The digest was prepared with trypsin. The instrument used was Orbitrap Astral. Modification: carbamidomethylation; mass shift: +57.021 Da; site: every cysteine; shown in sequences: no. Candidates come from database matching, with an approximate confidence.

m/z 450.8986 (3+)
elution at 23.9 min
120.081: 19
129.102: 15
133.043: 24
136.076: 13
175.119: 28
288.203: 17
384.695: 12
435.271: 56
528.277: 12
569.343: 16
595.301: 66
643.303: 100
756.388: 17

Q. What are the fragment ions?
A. 120.081: imm(F), 133.043: imm(C(cam)), 175.119: y_1, 288.203: y_2, 435.271: y_3, 528.277: b_4, 595.301: y_4, 643.303: b_5, 756.388: b_6

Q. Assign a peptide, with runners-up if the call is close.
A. {"LREEDICFLR": "high"}